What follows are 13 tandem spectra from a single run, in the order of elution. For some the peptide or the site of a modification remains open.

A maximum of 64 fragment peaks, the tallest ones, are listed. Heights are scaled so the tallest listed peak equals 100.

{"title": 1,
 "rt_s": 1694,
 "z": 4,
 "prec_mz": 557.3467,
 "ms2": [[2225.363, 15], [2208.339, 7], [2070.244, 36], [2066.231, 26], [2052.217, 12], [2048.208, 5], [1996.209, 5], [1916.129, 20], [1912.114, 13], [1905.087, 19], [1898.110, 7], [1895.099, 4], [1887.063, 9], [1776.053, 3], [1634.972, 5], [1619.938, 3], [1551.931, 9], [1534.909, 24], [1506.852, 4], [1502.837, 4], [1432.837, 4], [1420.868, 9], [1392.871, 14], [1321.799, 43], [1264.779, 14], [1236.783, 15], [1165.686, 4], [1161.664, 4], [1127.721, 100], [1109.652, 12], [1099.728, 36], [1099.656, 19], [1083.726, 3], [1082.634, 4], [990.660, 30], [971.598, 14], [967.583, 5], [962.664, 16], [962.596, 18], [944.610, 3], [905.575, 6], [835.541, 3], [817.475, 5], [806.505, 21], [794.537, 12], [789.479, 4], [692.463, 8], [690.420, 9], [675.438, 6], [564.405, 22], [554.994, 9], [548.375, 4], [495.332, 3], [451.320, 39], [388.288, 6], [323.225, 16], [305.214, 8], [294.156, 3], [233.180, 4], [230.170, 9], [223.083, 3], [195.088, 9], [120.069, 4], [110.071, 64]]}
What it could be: {"(tmtpro)-GK(tmtpro)PVHHGVNQLK(tmtpro)": "99%"}
Modified residues: a TMTpro tag on the N-terminus, a TMTpro tag on K2 and a TMTpro tag on K12 | Error: -0.1 ppm | Precursor neutral mass: 2225.358 Da | Specificity: one end was not made by the enzyme | Order not fixed by the main ion series: G1-K2, P3-V4
Peak labels:
mz,ion
451.320,y1
564.405,y2
692.463,y3
806.505,y4
905.575,y5
962.596,y6
1099.656,y7
1432.837,y10
794.537,b2
990.660,b4
1127.721,b5
1264.779,b6
1321.799,b7
1420.868,b8
1534.909,b9
554.994,b10+++
1776.053,b11
675.438,y3-NH3
789.479,y4-NH3
1082.634,y7-NH3
962.664,a4
1099.728,a5
1236.783,a6
1392.871,a8
195.088,int. HG
294.156,int. HGV
110.071,imm. H
305.214,whole tag

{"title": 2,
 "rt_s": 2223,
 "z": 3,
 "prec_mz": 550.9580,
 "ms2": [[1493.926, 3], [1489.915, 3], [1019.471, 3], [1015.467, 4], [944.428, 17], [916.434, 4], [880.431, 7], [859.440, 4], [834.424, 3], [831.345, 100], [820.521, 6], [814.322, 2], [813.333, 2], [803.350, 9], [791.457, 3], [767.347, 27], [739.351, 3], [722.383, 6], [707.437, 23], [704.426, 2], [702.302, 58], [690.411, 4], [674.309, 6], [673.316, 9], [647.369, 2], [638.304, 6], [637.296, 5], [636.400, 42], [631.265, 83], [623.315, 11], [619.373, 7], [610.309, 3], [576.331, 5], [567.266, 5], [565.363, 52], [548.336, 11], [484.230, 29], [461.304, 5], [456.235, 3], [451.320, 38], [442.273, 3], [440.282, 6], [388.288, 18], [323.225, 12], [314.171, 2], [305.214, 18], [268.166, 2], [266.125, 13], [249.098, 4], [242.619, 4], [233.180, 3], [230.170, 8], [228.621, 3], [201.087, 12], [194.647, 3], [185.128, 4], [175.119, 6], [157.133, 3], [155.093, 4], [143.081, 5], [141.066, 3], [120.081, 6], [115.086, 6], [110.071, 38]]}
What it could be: {"HQAFM(ox)AELAANK(tmtpro)": "99%"}
Modified residues: oxidation on M5 and a TMTpro tag on K12 | Error: +0.1 ppm | Precursor neutral mass: 1649.852 Da | Order not fixed by the main ion series: H1-Q2, A3-F4
Peak labels:
mz,ion
451.320,y1
565.363,y2
636.400,y3
707.437,y4
820.521,y5
266.125,b2
484.230,b4
242.619,b4++
631.265,b5
702.302,b6
831.345,b7
944.428,b8
1015.467,b9
548.336,y2-NH3
619.373,y3-NH3
690.411,y4-NH3
249.098,b2-NH3
567.266,b5-CH4SO
638.304,b6-CH4SO
767.347,b7-CH4SO
813.333,b7-H2O
814.322,b7-NH3
880.431,b8-CH4SO
456.235,a4
674.309,a6
803.350,a7
916.434,a8
115.086,int. AA-CO
143.081,int. AA
157.133,int. LA-CO
185.128,int. LA
201.087,int. AE
314.171,int. AEL
110.071,imm. H
120.081,imm. F
305.214,whole tag

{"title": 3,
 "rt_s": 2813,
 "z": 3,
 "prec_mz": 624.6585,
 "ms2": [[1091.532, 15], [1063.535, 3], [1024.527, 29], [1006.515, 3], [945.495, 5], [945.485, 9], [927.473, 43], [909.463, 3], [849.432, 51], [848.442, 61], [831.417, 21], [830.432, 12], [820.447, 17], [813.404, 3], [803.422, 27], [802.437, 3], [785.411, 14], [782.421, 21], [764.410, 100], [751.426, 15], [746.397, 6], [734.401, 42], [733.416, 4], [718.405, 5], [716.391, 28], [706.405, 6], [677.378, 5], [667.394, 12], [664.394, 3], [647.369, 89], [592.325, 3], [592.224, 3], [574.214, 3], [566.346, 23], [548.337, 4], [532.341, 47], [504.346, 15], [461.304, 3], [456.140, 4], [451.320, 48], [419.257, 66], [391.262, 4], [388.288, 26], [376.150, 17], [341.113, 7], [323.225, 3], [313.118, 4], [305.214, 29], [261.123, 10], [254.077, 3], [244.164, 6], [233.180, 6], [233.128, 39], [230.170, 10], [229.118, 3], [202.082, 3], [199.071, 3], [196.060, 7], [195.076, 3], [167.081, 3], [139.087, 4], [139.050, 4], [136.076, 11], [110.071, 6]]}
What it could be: {"(tmtpro)-NIDSNPYD(-h2o)TDK(tmtpro)": "90%"}
Modified residues: a TMTpro tag on the N-terminus, dehydration on D8 and a TMTpro tag on K11 | Error: -1.1 ppm | Precursor neutral mass: 1870.954 Da | Order not fixed by the main ion series: none
Peak labels:
mz,ion
451.320,y1
566.346,y2
667.394,y3
764.410,y4
927.473,y5
1024.527,y6
419.257,b1
532.341,b2
647.369,b3
734.401,b4
848.442,b5
945.495,b6
548.337,y2-H2O
746.397,y4-H2O
909.463,y5-H2O
1006.515,y6-H2O
716.391,b4-H2O
830.432,b5-H2O
831.417,b5-NH3
1091.532,b7-NH3
391.262,a1
504.346,a2
706.405,a4
820.447,a5
199.071,int. D(-h2o)T
202.082,int. SN
229.118,int. ID
233.128,int. PY-CO
261.123,int. PY
574.214,int. PYD(-h2o)TD
136.076,imm. Y
305.214,whole tag

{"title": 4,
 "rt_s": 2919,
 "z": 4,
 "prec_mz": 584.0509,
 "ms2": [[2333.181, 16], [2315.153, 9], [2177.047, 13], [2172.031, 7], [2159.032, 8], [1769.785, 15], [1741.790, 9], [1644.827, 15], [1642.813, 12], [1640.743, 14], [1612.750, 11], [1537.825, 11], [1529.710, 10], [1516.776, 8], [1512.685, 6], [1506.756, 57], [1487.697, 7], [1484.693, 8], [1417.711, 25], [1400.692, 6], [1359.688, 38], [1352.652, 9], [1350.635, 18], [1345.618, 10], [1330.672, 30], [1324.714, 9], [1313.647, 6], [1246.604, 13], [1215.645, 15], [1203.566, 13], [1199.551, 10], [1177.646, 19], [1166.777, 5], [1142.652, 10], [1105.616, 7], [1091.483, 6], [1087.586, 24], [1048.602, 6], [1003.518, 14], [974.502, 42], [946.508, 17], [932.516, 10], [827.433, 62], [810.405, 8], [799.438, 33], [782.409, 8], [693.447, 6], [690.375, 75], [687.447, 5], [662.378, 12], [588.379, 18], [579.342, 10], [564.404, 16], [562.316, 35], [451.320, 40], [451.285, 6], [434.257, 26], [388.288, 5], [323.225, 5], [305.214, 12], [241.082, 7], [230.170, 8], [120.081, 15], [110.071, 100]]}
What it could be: {"(tmtpro)-EQQHFLQDC(cam)QELK(tmtpro) with a sodium ion in place of a proton (+21.982 Da) (unlocalised)": "90%"}
Precursor neutral mass: 2332.174 Da
Peak labels:
mz,ion
451.320,y1
564.404,y2
693.447,y3
1246.604,y7
1359.688,y8
1506.756,y9
434.257,b1
562.316,b2
690.375,b3
827.433,b4
974.502,b5
1087.586,b6
1215.645,b7
1352.652,b8
1512.685,b9
1640.743,b10
1769.785,b11
810.405,b4-NH3
662.378,a3
799.438,a4
946.508,a5
1484.693,a9
1612.750,a10
1741.790,a11
2333.181,precursor
110.071,imm. H
120.081,imm. F
305.214,whole tag

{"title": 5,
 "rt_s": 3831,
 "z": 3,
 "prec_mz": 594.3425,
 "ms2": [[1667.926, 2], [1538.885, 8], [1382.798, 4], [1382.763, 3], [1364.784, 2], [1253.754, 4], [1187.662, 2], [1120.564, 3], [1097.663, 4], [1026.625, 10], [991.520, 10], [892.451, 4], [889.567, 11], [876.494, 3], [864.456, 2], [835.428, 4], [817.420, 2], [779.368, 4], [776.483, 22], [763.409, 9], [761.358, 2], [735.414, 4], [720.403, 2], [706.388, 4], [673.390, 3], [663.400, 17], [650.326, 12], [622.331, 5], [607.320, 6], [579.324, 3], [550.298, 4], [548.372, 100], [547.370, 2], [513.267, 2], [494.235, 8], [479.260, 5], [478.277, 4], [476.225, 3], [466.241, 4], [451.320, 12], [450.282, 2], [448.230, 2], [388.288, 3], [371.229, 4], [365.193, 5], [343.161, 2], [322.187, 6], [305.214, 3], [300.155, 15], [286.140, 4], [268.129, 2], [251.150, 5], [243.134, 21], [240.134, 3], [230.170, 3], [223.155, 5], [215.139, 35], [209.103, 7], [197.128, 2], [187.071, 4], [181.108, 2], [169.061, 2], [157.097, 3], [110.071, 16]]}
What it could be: {"LEGVEGVAHIIDPK(tmtpro)": "99%"}
Modified residues: a TMTpro tag on K14 | Error: +0.1 ppm | Precursor neutral mass: 1780.006 Da | Order not fixed by the main ion series: G6-V7
Peak labels:
mz,ion
451.320,y1
548.372,y2
663.400,y3
776.483,y4
889.567,y5
1026.625,y6
1097.663,y7
1253.754,y9
1382.798,y10
1538.885,y12
1667.926,y13
243.134,b2
300.155,b3
892.451,b9
1364.784,y10-H2O
215.139,a2
864.456,a9
157.097,int. GV
169.061,int. EG-H2O
181.108,int. AH-CO
187.071,int. EG
209.103,int. AH
223.155,int. HI-CO
251.150,int. HI
268.129,int. EGV-H2O
286.140,int. EGV
322.187,int. AHI
343.161,int. GVEG
365.193,int. GVAH
479.260,int. HIID
110.071,imm. H
305.214,whole tag

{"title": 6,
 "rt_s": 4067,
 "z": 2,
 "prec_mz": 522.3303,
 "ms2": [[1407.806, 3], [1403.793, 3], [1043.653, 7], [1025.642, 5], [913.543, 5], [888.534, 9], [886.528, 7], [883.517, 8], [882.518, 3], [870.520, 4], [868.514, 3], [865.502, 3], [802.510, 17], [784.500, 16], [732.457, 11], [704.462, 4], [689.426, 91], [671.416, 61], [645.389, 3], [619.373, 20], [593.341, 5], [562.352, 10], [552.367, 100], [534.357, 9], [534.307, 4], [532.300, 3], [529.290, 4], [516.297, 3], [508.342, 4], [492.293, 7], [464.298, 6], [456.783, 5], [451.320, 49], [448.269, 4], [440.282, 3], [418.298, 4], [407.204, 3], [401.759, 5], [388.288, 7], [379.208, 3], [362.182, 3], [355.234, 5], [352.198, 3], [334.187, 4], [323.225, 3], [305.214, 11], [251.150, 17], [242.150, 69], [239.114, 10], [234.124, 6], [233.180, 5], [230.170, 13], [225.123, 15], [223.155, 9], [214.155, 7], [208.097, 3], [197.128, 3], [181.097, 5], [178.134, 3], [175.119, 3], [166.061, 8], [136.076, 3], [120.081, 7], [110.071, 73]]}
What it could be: {"IGALHTK(tmtpro)": "40%"}
Precursor neutral mass: 1042.646 Da
Peak labels:
mz,ion
451.320,y1
552.367,y2
689.426,y3
802.510,y4
401.759,y4++
242.150,b3
355.234,b4
492.293,b5
593.341,b6
534.357,y2-H2O
671.416,y3-H2O
784.500,y4-H2O
913.543,y6-NH3
456.783,y6-H2O++
214.155,a3
464.298,a5
1043.653,precursor
223.155,int. LH-CO
239.114,int. HT
251.150,int. LH
334.187,int. LHT-H2O
352.198,int. LHT
379.208,int. GALH
110.071,imm. H
305.214,whole tag

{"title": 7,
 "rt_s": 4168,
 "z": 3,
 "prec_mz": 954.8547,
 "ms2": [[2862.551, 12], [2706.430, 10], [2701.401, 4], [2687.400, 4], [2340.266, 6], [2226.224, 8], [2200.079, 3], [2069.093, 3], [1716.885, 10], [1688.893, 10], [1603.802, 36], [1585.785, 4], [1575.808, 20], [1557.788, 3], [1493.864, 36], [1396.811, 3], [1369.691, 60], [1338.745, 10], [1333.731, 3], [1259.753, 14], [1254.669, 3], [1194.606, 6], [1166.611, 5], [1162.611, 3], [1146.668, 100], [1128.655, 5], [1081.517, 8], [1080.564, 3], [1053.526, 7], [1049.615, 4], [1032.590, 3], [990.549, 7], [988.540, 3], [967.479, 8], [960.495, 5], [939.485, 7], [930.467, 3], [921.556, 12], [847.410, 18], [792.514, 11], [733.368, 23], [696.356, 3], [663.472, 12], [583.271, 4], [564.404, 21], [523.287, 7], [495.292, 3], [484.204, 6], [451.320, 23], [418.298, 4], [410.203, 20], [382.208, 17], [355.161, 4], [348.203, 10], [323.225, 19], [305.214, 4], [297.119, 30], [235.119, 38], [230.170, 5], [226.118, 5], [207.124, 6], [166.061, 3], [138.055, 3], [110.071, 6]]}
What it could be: {"(tmtpro)-QGQIIN(-nh3)PSEDPHLPQEEVLK(tmtpro)": "35%", "(tmtpro)-Q(-nh3)GQIINPSEDPHLPQEEVLK(tmtpro)": "20%", "(tmtpro)-QGQ(-nh3)IINPSEDPHLPQEEVLK(tmtpro)": "20%"}
Precursor neutral mass: 2861.542 Da
Peak labels, assuming the first:
mz,ion
451.320,y1
564.404,y2
663.472,y3
792.514,y4
921.556,y5
1049.615,y6
1146.668,y7
1259.753,y8
1396.811,y9
1493.864,y10
1254.669,b9
1369.691,b10
1603.802,b12
1716.885,b13
2200.079,b17
1032.590,y6-NH3
1128.655,y7-H2O
1585.785,b12-H2O
1575.808,a12
1688.893,a13
2862.551,precursor
207.124,int. PH-CO
226.118,int. PQ
235.119,int. PH
348.203,int. PHL
355.161,int. PQE
484.204,int. PQEE
583.271,int. PQEEV
696.356,int. PQEEVL
110.071,imm. H
305.214,whole tag

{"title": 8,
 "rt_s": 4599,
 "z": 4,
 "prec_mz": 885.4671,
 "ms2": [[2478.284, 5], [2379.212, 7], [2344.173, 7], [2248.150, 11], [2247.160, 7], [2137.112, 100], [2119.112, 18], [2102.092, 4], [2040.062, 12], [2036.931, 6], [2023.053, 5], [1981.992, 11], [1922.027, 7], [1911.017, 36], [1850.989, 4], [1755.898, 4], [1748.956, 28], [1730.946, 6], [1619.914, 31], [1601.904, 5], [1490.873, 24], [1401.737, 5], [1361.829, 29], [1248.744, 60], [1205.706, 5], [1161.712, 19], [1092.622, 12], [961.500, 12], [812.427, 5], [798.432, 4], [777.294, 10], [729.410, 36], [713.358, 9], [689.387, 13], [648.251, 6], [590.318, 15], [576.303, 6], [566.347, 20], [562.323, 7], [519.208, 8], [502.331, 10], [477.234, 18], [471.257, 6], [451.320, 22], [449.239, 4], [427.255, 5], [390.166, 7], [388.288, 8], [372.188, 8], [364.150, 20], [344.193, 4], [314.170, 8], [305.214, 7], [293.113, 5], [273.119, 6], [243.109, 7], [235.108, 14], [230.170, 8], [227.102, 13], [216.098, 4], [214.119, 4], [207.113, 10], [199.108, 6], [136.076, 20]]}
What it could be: {"YAELLVSQGVVNQPEYEEEISK(tmtpro)YDK(tmtpro)": "99%"}
Modified residues: a TMTpro tag on K22 and a TMTpro tag on K25 | Error: +0.5 ppm | Precursor neutral mass: 3537.839 Da | Order not fixed by the main ion series: Y1-A2, S7-G9, V10-Q13, P14-Y16
Peak labels:
mz,ion
451.320,y1
566.347,y2
729.410,y3
1161.712,y4
1248.744,y5
1361.829,y6
1490.873,y7
1619.914,y8
1748.956,y9
235.108,b2
364.150,b3
477.234,b4
590.318,b5
689.387,b6
961.500,b9
1401.737,b13
1601.904,y8-H2O
1730.946,y9-H2O
2023.053,y11-H2O
2248.150,y13-H2O
207.113,a2
449.239,a4
562.323,a5
199.108,int. PE-CO
214.119,int. VN
216.098,int. SQ
227.102,int. PE
243.109,int. NQ
273.119,int. SQG
293.113,int. EY
314.170,int. AEL
372.188,int. VSQG
390.166,int. PEY
427.255,int. AELL
519.208,int. PEYE
648.251,int. PEYEE
777.294,int. PEYEEE
798.432,int. SK(tmtpro)YD
136.076,imm. Y
305.214,whole tag

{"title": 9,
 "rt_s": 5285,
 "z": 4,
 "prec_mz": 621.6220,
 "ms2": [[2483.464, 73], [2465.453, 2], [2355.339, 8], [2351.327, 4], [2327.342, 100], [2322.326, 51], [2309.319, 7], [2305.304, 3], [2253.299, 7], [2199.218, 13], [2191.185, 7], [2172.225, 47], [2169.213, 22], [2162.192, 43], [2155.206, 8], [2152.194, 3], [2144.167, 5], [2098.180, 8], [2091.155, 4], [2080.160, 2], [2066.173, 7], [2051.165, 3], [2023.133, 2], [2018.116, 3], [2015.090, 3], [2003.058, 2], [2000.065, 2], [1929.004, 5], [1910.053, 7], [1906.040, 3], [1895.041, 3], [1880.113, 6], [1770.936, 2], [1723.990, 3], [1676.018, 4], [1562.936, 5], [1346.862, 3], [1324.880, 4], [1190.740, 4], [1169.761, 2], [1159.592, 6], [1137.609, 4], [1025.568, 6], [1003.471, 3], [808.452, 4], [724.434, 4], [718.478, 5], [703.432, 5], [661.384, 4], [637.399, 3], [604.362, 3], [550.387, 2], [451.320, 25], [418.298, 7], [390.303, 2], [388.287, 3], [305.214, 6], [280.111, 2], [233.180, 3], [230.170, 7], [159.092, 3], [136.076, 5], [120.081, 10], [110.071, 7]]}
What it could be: {"(tmtpro)-IGEGFLTDLSQLK(tmtpro)K(tmtpro), carrying a sodium ion in place of a proton (+21.982 Da) at an undetermined site": "40%"}
Precursor neutral mass: 2482.459 Da
Peak labels:
mz,ion
451.320,y1
1324.880,y6
1562.936,y8
1676.018,y9
1880.113,y11
2066.173,y13
418.298,b1
604.362,b3
661.384,b4
808.452,b5
1159.592,b8
390.303,a1
2483.464,precursor
120.081,imm. F
305.214,whole tag

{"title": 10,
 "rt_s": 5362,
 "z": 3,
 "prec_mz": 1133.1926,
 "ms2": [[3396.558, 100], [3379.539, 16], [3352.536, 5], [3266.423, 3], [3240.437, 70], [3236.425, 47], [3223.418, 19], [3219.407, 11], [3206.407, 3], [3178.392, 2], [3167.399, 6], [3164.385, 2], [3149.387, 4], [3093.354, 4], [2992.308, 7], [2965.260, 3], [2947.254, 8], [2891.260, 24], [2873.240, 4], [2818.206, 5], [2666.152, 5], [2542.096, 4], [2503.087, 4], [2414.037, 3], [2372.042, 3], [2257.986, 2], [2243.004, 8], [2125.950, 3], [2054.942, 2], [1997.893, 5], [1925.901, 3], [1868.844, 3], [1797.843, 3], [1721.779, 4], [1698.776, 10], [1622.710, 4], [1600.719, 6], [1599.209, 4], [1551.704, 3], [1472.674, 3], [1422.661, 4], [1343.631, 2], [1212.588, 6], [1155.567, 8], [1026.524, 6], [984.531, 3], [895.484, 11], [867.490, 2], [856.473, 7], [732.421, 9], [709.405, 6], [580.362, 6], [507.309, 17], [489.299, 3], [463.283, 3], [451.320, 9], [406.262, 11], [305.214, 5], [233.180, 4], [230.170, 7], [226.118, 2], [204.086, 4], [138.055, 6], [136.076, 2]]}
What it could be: {"(tmtpro)-TTPQYMEGMEQVFEQC(cam)QQFEEK(tmtpro) + a sodium ion in place of a proton (+21.982 Da) (site open)": "90%"}
Precursor neutral mass: 3396.556 Da
Peak labels:
mz,ion
451.320,y1
580.362,y2
709.405,y3
856.473,y4
984.531,y5
1551.704,y9
1698.776,y10
1797.843,y11
1925.901,y12
2054.942,y13
2243.004,y15
2372.042,y16
2503.087,y17
2666.152,y18
2891.260,y20
2992.308,y21
406.262,b1
507.309,b2
732.421,b4
895.484,b5
1026.524,b6
1155.567,b7
1212.588,b8
1343.631,b9
1472.674,b10
1600.719,b11
1997.893,b14
2125.950,b15
2414.037,b17
2542.096,b18
2818.206,b20
2947.254,b21
2873.240,y20-H2O
489.299,b2-H2O
867.490,a5
136.076,imm. Y
305.214,whole tag

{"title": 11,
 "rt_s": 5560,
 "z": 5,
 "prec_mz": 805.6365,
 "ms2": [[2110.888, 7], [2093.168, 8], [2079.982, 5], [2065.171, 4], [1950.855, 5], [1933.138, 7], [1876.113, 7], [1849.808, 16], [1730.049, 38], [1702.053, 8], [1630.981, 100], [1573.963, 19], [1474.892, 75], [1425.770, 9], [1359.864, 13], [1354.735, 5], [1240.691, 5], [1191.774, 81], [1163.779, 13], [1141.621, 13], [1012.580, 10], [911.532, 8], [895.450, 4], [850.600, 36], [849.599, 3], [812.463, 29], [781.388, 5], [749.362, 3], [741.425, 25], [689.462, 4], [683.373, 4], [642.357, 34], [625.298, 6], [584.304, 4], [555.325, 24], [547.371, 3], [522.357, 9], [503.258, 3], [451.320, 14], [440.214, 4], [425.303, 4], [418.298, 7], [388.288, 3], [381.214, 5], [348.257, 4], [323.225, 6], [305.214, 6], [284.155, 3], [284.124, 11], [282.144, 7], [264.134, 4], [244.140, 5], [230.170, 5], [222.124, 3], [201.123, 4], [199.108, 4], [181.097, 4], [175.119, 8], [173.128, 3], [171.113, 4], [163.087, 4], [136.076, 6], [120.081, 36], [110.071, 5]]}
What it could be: {"(tmtpro)-LK(tmtpro)PPFPADVGVFGC(cam)PTTVANVETVAVSP(ox)TIC(cam)R": "35%"}
Precursor neutral mass: 4023.146 Da
Peak labels:
mz,ion
175.119,y1
749.362,y6
418.298,b1
850.600,b2
1191.774,b5
1359.864,b7
1474.892,b8
1573.963,b9
1630.981,b10
1730.049,b11
1163.779,a5
1702.053,a11
171.113,int. VA
173.128,int. TV-CO
181.097,int. PT-H2O
199.108,int. PT
201.123,int. TV
284.124,int. PAD
440.214,int. PADVG
584.304,int. PTTVAN
625.298,int. PPFPAD
120.081,imm. F
305.214,whole tag

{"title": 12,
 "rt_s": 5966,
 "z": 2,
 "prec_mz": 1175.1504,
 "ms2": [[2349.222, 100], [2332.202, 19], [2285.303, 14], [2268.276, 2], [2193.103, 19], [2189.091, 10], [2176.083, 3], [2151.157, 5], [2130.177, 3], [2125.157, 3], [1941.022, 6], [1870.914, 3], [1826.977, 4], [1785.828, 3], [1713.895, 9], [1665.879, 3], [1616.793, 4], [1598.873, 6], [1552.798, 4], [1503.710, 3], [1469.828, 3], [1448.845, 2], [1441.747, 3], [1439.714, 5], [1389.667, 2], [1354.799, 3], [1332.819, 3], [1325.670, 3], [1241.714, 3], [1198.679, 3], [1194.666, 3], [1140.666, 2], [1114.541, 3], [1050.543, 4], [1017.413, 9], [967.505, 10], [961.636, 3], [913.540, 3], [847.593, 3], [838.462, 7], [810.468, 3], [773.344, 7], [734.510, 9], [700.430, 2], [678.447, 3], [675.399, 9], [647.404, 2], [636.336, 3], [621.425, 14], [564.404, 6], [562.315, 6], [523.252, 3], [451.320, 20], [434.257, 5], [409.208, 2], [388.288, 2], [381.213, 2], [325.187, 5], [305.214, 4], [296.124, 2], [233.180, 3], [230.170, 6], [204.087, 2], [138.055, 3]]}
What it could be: {"(tmtpro)-EQLYEMFQQ(deam)ILGIK(tmtpro)": "45%", "(tmtpro)-EQLYEMFQ(deam)QILGIK(tmtpro)": "40%"}
Precursor neutral mass: 2348.286 Da
Peak labels, assuming the first:
mz,ion
451.320,y1
564.404,y2
621.425,y3
734.510,y4
847.593,y5
434.257,b1
562.315,b2
675.399,b3
838.462,b4
967.505,b5
647.404,a3
810.468,a4
305.214,whole tag

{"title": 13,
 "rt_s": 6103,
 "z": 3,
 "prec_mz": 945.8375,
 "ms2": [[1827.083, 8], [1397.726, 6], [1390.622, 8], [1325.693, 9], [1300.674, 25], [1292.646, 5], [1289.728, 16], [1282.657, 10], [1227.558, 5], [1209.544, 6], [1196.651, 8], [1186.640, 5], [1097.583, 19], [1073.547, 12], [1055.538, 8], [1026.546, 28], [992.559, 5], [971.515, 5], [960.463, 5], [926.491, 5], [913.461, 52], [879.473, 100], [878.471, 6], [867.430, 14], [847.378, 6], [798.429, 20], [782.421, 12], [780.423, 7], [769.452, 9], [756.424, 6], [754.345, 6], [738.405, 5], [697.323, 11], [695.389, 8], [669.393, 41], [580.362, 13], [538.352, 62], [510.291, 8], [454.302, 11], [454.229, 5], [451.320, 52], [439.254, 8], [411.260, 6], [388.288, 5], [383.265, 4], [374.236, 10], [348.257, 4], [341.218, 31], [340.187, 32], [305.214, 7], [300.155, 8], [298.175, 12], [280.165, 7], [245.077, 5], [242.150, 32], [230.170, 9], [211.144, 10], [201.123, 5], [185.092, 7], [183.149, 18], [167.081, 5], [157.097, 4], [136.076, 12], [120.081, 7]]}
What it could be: {"IQVISQSSTELNPIEVAIDEMSK(tmtpro)": "99%"}
Modified residues: a TMTpro tag on K23 | Error: -0.0 ppm | Precursor neutral mass: 2834.491 Da | Order not fixed by the main ion series: I1-Q2, S5-Q6, S8-E10, E20-M21
Peak labels:
mz,ion
451.320,y1
538.352,y2
798.429,y4
913.461,y5
1026.546,y6
1097.583,y7
1196.651,y8
1325.693,y9
242.150,b2
341.218,b3
454.302,b4
669.393,b6
756.424,b7
1073.547,b10
1186.640,b11
1300.674,b12
1397.726,b13
780.423,y4-H2O
926.491,b9-H2O
1055.538,b10-H2O
1282.657,b12-H2O
183.149,int. PI-CO
201.123,int. IS
211.144,int. PI
245.077,int. DE
300.155,int. EVA
340.187,int. PIE
439.254,int. PIEV
454.229,int. ELNP
510.291,int. PIEVA
305.214,whole tag

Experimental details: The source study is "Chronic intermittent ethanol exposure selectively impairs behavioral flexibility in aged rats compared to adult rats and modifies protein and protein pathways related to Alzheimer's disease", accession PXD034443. Sample origin: Rattus norvegicus. The sample: material: hippocampus; time: young adult (8 weeks old at start); tmt mix: ethanol gavage and water gavage rats; fraction: 17. Proteolysis was carried out with trypsin. Run on Q Exactive HF.